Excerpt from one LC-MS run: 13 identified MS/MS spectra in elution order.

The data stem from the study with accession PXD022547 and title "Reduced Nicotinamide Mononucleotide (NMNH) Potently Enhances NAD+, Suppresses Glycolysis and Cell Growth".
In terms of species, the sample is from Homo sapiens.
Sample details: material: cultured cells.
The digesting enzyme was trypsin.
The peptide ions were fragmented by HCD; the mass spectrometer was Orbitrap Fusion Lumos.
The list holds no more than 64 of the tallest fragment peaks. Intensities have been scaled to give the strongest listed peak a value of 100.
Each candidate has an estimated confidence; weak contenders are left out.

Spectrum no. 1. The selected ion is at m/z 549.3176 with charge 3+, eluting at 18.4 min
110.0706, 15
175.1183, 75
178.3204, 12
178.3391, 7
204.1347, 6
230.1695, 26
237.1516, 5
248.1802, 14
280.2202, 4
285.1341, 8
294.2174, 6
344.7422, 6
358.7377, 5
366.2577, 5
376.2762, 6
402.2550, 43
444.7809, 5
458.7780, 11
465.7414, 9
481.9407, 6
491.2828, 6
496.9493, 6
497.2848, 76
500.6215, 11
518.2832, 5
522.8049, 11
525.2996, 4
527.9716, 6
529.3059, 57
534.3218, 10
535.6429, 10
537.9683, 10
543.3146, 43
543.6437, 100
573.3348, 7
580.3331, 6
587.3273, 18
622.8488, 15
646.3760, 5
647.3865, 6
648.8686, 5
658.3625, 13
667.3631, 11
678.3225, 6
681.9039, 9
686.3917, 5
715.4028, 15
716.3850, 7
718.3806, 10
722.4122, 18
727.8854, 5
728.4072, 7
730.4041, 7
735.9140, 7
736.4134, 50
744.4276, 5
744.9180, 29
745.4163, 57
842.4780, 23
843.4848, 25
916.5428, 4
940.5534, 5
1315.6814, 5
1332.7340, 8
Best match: (+229.16)-K(+229.16)EAEQEAARR
ID confidence: firm
Lower-ranked matches: n/a
Marked peaks:
  175.1183 y1
  230.1695 whole tag
  237.1516 y4(2+)
  294.2174 b1(2+)
  358.7377 b2(2+)
  402.2550 y3
  458.7780 b4(2+)
  465.7414 y8(2+)
  522.8049 b5(2+)
  543.3146 precursor-H2O(3+)
  543.6437 precursor-NH3(3+)
  587.3273 b6(2+)
  622.8488 b7(2+)
  658.3625 b8(2+)
  730.4041 y6
  736.4134 b9(2+)
  916.5428 b4

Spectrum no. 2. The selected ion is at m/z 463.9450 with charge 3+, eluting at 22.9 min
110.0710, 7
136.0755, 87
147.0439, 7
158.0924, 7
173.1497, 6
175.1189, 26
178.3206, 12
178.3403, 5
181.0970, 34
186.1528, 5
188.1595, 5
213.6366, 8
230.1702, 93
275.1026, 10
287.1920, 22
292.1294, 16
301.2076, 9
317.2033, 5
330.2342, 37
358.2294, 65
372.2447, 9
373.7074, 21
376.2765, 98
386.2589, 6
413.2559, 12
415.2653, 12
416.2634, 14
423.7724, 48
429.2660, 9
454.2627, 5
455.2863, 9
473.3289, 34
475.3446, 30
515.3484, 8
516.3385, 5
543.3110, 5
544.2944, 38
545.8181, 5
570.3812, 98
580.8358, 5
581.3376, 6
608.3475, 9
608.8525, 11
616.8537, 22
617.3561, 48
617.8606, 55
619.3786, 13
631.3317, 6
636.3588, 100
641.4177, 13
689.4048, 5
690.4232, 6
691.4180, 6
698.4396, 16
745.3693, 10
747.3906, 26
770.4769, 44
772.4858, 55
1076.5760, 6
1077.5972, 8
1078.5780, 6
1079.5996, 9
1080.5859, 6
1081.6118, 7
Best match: (+229.16)-AAGDSNLK(+229.16)R
ID confidence: good
Lower-ranked matches: n/a
Marked peaks:
  158.0924 y1-NH3
  175.1189 y1
  230.1702 whole tag
  301.2076 b1
  372.2447 b2
  423.7724 y5(2+)
  429.2660 b3
  515.3484 y2-NH3
  544.2944 b4
  631.3317 b5
  745.3693 b6

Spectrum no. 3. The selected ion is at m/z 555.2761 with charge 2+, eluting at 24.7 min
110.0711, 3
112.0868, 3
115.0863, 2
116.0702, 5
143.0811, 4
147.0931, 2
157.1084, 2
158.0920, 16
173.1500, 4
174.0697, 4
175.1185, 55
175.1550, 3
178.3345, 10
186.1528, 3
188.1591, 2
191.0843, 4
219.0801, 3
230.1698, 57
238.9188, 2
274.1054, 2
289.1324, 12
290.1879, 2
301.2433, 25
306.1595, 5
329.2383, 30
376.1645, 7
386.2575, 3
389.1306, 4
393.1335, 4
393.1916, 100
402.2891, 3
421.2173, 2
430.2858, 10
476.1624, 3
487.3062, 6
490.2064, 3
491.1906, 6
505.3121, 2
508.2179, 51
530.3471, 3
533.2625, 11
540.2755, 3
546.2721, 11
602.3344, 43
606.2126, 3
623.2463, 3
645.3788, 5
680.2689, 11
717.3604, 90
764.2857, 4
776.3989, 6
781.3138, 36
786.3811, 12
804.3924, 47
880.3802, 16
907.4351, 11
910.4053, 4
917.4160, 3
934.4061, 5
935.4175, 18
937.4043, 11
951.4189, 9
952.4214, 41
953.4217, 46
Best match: (+229.16)-VTGDDSMR
ID confidence: firm
Lower-ranked matches: n/a
Marked peaks:
  112.0868 R-NH3 immonium
  157.1084 y1-H2O
  158.0920 y1-NH3
  175.1185 y1
  191.0843 SM-CO internal
  219.0801 SM internal
  230.1698 whole tag
  274.1054 TGD internal
  289.1324 y2-NH3
  301.2433 a1
  306.1595 y2
  329.2383 b1
  376.1645 y3-NH3
  389.1306 TGDD internal
  393.1916 y3
  402.2891 a2
  430.2858 b2
  487.3062 b3
  490.2064 y4-H2O
  491.1906 y4-NH3
  508.2179 y4
  546.2721 precursor-H2O(2+)
  602.3344 b4
  606.2126 y5-NH3
  623.2463 y5
  680.2689 y6
  717.3604 b5
  764.2857 y7-NH3
  776.3989 a6
  781.3138 y7
  786.3811 b6-H2O
  804.3924 b6
  917.4160 b7-H2O

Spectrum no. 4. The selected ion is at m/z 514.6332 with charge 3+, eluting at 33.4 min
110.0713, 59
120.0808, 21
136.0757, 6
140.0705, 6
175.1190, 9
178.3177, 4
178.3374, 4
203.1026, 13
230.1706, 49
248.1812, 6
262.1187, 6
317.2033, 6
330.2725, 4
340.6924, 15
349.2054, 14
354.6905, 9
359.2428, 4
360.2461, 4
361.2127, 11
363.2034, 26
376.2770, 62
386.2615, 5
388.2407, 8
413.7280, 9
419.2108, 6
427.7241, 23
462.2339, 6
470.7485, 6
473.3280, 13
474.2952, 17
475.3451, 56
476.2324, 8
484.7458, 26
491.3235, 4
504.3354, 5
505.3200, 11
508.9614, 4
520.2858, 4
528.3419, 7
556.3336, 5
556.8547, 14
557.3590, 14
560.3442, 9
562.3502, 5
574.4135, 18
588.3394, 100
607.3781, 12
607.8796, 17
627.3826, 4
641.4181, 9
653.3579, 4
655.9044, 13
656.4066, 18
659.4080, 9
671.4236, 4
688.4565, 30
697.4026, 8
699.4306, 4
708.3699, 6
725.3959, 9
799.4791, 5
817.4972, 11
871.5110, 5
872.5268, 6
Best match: (+229.16)-MLNHENVVK(+229.16)
ID confidence: firm
Lower-ranked matches: n/a
Marked peaks:
  110.0713 H immonium
  230.1706 whole tag
  354.6905 b4-NH3(2+)
  361.2127 b1
  363.2034 b4(2+)
  376.2770 y1
  419.2108 b5-NH3(2+)
  427.7241 b5(2+)
  474.2952 b2
  475.3451 y2
  476.2324 b6-NH3(2+)
  484.7458 b6(2+)
  508.9614 precursor-NH3(3+)
  560.3442 a3
  574.4135 y3
  588.3394 b3
  671.4236 y4-NH3
  688.4565 y4
  697.4026 a4
  708.3699 b4-NH3
  725.3959 b4
  817.4972 y5

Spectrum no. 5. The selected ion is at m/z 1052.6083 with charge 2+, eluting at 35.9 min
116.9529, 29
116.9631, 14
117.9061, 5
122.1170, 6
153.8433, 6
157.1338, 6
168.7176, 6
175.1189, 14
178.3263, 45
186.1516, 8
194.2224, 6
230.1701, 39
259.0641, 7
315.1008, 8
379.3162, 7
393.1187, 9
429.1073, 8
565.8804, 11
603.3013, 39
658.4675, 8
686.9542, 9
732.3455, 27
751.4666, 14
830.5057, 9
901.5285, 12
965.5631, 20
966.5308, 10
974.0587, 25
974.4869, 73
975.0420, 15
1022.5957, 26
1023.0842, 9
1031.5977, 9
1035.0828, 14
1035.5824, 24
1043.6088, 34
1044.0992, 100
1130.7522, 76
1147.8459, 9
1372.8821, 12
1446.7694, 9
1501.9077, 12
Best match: (+229.16)-AK(+229.16)K(+229.16)DLEEWNQR
ID confidence: firm
Lower-ranked matches: n/a
Marked peaks:
  175.1189 y1
  230.1701 whole tag
  603.3013 y4
  658.4675 b2
  686.9542 b6(2+)
  732.3455 y5
  751.4666 b7(2+)
  901.5285 b9(2+)
  965.5631 b10(2+)
  974.4869 y7
  1043.6088 precursor-H2O(2+)
  1044.0992 precursor-NH3(2+)
  1130.7522 b4
  1372.8821 b6
  1446.7694 y9
  1501.9077 b7

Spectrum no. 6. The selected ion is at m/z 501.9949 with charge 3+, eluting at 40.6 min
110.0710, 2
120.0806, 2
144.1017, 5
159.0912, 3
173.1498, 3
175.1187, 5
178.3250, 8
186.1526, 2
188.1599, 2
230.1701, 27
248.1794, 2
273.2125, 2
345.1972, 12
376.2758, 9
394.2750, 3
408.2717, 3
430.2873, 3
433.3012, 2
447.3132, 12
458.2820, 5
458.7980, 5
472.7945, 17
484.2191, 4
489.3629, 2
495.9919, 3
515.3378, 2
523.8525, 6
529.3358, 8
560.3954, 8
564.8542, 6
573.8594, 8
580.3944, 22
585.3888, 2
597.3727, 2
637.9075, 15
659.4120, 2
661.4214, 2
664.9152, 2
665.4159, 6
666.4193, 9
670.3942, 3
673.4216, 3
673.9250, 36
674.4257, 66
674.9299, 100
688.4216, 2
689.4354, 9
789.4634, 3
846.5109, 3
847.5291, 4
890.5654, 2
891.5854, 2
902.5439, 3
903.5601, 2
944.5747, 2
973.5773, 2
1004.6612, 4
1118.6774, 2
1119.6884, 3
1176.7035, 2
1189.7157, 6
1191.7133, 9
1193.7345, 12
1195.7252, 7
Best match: (+229.16)-DIK(+229.16)EIAK(+229.16)
ID confidence: firm
Lower-ranked matches: n/a
Marked peaks:
  230.1701 whole tag
  345.1972 b1
  376.2758 y1
  408.2717 b3(2+)
  430.2873 a2
  447.3132 y2
  458.2820 b2
  472.7945 b4(2+)
  495.9919 precursor-H2O(3+)
  515.3378 y5-NH3(2+)
  523.8525 y5(2+)
  529.3358 b5(2+)
  560.3954 y3
  564.8542 b6(2+)
  580.3944 y6(2+)
  689.4354 y4
  944.5747 b4

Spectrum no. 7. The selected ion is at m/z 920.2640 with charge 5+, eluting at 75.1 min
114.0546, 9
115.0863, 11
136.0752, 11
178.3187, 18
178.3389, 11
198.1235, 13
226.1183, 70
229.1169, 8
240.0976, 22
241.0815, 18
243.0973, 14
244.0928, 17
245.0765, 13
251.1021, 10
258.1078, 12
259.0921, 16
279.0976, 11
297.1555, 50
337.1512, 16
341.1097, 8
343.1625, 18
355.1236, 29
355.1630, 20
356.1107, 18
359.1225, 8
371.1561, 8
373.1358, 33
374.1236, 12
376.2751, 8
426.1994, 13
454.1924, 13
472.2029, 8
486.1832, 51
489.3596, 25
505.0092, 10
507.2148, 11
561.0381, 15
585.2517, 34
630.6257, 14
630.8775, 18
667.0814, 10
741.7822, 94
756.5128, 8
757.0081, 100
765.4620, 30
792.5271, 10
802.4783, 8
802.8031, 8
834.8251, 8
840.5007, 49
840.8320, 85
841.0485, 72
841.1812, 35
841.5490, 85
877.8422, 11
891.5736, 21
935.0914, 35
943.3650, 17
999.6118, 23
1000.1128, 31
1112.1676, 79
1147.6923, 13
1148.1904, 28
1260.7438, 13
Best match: (+42.01)-AEQDVENDLLDYDEEEEPQAPQESTPAPPK(+229.16)K(+229.16)DIK(+229.16)
ID confidence: firm
Lower-ranked matches: n/a
Marked peaks:
  114.0546 b1
  136.0752 Y immonium
  198.1235 PQ-CO internal
  226.1183 PQ internal
  229.1169 VE internal
  240.0976 EQ-H2O internal
  241.0815 EE-H2O internal
  243.0973 b2
  244.0928 QD internal
  245.0765 DE internal
  251.1021 DY-CO internal
  258.1078 EQ internal
  259.0921 EE internal
  279.0976 DY internal
  297.1555 PQA internal
  337.1512 EPQ-H2O internal
  341.1097 END-H2O internal
  343.1625 a3
  355.1236 EQD-H2O internal
  355.1630 EPQ internal
  359.1225 END internal
  371.1561 b3
  373.1358 EQD internal
  376.2751 y1
  426.1994 EPQA internal
  472.2029 EQDV internal
  486.1832 b4
  489.3596 y2
  505.0092 y7(3+)
  561.0381 y9(3+)
  585.2517 b5
  741.7822 y14(3+)
  757.0081 y7(2+)
  765.4620 y15(3+)
  792.5271 y8(2+)
  840.5007 y17(3+)
  840.8320 y17(3+) isotope
  841.0485 y9(2+)
  841.5490 y9(2+) isotope
  891.5736 y10(2+)
  935.0914 y11(2+)
  943.3650 b8
  999.6118 y12(2+)
  1000.1128 y12(2+) isotope
  1112.1676 y14(2+)
  1147.6923 y15(2+)
  1148.1904 y15(2+) isotope

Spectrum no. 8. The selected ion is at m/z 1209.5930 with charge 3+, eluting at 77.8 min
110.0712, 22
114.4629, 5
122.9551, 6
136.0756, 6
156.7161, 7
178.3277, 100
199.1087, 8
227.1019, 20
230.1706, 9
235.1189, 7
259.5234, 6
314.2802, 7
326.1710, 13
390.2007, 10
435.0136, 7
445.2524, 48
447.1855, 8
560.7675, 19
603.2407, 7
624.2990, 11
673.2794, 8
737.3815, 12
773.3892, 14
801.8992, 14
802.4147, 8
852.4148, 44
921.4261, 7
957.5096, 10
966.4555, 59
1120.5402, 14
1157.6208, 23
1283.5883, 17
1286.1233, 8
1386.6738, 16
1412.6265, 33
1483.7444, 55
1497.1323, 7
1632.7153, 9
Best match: (+229.16)-C(+57.02)FSIDNPGYEPEVVAVHPGGDTVAIGGVDGNVR
ID confidence: good
Lower-ranked matches: n/a
Marked peaks:
  110.0712 H immonium
  136.0756 Y immonium
  199.1087 EP-CO internal
  227.1019 EP internal
  230.1706 whole tag
  235.1189 HP internal
  326.1710 PEV internal
  390.2007 b1
  445.2524 y4
  447.1855 PGYE internal
  624.2990 b3
  673.2794 PGYEPE internal
  737.3815 b4
  773.3892 y8
  801.8992 y17-H2O(2+)
  852.4148 b5
  957.5096 y10
  966.4555 b6
  1120.5402 b8
  1157.6208 y12
  1283.5883 b9
  1286.1233 b22(2+)
  1386.6738 y15
  1412.6265 b10
  1483.7444 y16

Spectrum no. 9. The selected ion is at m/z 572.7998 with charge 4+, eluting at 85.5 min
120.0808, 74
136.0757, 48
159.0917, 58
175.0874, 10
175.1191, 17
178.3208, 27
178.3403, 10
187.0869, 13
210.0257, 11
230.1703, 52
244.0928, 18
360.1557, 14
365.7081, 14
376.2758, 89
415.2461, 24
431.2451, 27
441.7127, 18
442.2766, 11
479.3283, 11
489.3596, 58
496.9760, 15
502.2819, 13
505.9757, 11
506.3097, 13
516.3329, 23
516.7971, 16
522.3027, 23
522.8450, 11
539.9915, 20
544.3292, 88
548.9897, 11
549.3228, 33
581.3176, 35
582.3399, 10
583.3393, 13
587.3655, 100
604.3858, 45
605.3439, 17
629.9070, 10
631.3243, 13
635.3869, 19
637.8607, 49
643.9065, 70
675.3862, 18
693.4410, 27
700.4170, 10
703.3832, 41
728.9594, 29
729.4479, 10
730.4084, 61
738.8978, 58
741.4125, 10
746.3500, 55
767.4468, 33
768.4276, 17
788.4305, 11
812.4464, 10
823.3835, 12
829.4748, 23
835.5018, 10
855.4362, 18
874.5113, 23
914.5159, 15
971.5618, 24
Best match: (+229.16)-SNIWVAGDAAC(+57.02)FYDIK(+229.16)
ID confidence: firm
Lower-ranked matches: n/a
Marked peaks:
  120.0808 F immonium
  136.0757 Y immonium
  159.0917 W immonium
  230.1703 whole tag
  244.0928 AGD internal
  376.2758 y1
  431.2451 b2
  489.3596 y2
  516.3329 a3
  544.3292 b3
  587.3655 y3-NH3
  604.3858 y3
  730.4084 b4
  767.4468 y4
  812.4464 b5-NH3
  829.4748 b5
  914.5159 y5

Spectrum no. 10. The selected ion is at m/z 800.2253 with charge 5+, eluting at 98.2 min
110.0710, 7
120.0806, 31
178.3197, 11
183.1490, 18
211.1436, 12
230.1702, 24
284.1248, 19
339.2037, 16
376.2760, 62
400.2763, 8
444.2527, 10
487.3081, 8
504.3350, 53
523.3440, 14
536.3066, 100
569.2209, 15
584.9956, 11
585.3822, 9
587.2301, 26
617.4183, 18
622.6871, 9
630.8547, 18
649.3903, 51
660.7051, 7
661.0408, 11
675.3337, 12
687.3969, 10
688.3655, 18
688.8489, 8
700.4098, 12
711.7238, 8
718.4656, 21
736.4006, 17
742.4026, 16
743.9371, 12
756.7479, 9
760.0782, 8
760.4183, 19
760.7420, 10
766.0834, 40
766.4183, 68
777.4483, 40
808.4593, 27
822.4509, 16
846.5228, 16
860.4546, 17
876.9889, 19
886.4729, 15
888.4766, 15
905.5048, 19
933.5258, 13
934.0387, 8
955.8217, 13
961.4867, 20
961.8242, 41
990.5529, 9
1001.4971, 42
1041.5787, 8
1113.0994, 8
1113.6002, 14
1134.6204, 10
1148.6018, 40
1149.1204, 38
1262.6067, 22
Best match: (+229.16)-MAQDLK(+229.16)DIIEHLNTSGAPADTSDPLQQIC(+57.02)K(+229.16)
ID confidence: firm
Lower-ranked matches: n/a
Marked peaks:
  110.0710 H immonium
  183.1490 PL-CO internal
  211.1436 PL internal
  230.1702 whole tag
  284.1248 PAD internal
  339.2037 PLQ internal
  376.2760 y1
  536.3066 y2
  584.9956 b11(3+)
  587.2301 PADTSD internal
  622.6871 b12(3+)
  630.8547 b7(2+)
  649.3903 y3
  660.7051 b13(3+)
  661.0408 b13(3+) isotope
  675.3337 b4
  687.3969 b8(2+)
  688.3655 y27(5+)
  742.4026 b16(3+)
  743.9371 b9(2+)
  760.4183 y4-NH3
  766.0834 b17(3+)
  766.4183 b17(3+) isotope
  777.4483 y4
  808.4593 b10(2+)
  860.4546 b20(3+)
  876.9889 b11(2+)
  888.4766 y5-NH3
  905.5048 y5
  933.5258 b12(2+)
  961.4867 b23(3+)
  961.8242 b23(3+) isotope
  990.5529 b13(2+)
  1113.0994 b16(2+)
  1113.6002 b16(2+) isotope
Probable co-eluting peptide: (+229.16)-LLEDGEDFNLGDALDSSNSMQTIQK(+229.16), charge 4, m/z 800.40; its peaks: y2 504.3350, b3 585.3822, y3 617.4183, b4 700.4098, y4 718.4656, y5 846.5228, b6 886.4729, b7 1001.4971, b9 1262.6067

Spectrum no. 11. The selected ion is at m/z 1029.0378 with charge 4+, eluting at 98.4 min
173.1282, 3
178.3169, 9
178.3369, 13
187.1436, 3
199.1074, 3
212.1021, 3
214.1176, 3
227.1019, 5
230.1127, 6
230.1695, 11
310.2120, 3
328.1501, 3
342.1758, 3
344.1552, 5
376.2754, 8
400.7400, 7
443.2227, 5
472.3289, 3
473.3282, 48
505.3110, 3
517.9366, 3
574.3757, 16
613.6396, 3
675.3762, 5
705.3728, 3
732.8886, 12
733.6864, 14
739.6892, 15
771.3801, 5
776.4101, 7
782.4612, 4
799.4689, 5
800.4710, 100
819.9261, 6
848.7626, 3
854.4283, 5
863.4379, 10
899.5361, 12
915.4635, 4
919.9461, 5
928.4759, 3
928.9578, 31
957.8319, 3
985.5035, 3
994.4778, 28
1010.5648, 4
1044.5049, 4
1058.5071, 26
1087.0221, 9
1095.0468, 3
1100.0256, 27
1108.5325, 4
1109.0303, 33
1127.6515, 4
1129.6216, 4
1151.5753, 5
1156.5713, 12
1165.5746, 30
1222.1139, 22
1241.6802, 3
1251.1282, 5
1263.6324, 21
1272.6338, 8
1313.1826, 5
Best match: (+229.16)-FQAEASEK(+229.16)DSSSMMQTLLTVTQNVEVPETPK(+229.16)
ID confidence: firm
Lower-ranked matches: n/a
Marked peaks:
  199.1074 TP internal
  212.1021 QT-H2O internal
  214.1176 NV internal
  227.1019 PE internal
  230.1127 QT internal
  230.1695 whole tag
  328.1501 PET internal
  342.1758 QNV internal
  344.1552 TQN internal
  376.2754 y1
  400.7400 y5(2+)
  443.2227 VTQN internal
  473.3282 y2
  574.3757 y3
  675.3762 b8(2+)
  705.3728 b4
  732.8886 b9(2+)
  776.4101 b5
  782.4612 y5-H2O
  800.4710 y5
  819.9261 b11(2+)
  854.4283 b12-H2O(2+)
  863.4379 b6
  899.5361 y6
  919.9461 b13-H2O(2+)
  928.9578 b13(2+)
  994.4778 b14(2+)
  1010.5648 y7-H2O
  1058.5071 b15(2+)
  1100.0256 b16-H2O(2+)
  1109.0303 b16(2+)
  1127.6515 y8
  1156.5713 b17-H2O(2+)
  1165.5746 b17(2+)
  1222.1139 b18(2+)
  1263.6324 b19-H2O(2+)
  1272.6338 b19(2+)

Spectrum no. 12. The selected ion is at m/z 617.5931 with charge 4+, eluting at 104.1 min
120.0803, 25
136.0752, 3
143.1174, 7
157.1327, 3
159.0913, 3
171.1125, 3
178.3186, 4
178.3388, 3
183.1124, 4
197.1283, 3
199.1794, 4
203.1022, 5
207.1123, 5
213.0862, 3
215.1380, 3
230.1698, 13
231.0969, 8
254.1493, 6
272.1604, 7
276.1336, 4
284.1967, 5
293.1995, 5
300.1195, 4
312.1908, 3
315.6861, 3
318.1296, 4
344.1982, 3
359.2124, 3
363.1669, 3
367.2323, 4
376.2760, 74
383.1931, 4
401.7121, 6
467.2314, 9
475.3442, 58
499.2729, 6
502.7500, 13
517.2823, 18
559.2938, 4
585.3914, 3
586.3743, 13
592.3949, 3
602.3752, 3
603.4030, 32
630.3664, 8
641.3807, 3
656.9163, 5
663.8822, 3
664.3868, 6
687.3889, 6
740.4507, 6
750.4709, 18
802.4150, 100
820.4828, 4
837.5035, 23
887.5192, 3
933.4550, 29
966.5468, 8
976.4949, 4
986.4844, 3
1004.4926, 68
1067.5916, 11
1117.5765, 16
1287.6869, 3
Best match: (+229.16)-EGTIGDMAILGITESFQVK(+229.16)
ID confidence: firm
Lower-ranked matches: n/a
Marked peaks:
  120.0803 F immonium
  143.1174 IG-CO internal
  171.1125 IG internal
  197.1283 TI-H2O internal
  203.1022 TE-CO internal
  213.0862 TE-H2O internal
  215.1380 TI internal
  230.1698 whole tag
  231.0969 TE internal
  254.1493 GTI-H2O internal
  272.1604 GTI internal
  276.1336 FQ internal
  284.1967 ILG internal
  300.1195 TES-H2O internal
  318.1296 TES internal
  359.2124 b1
  363.1669 SFQ internal
  376.2760 y1
  475.3442 y2
  499.2729 b3-H2O
  517.2823 b3
  585.3914 y3-H2O
  586.3743 y3-NH3
  602.3752 a4
  603.4030 y3
  630.3664 b4
  687.3889 b5
  750.4709 y4
  802.4150 b6
  820.4828 y5-NH3
  837.5035 y5
  933.4550 b7
  966.5468 y6
  976.4949 a8
  986.4844 b8-H2O
  1004.4926 b8
  1067.5916 y7
  1117.5765 b9
  1287.6869 b11

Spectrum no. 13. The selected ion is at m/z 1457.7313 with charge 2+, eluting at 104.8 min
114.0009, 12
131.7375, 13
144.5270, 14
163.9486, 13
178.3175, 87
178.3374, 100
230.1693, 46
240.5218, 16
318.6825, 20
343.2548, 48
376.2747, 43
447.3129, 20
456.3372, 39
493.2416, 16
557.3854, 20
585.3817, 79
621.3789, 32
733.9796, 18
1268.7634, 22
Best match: (+229.16)-LLEPSVGSLFGDDEDDDLFSSAK(+229.16)
ID confidence: good
Lower-ranked matches: n/a
Marked peaks:
  230.1693 whole tag
  343.2548 b1
  376.2747 y1
  447.3129 y2
  456.3372 b2
  557.3854 a3
  585.3817 b3
  621.3789 y4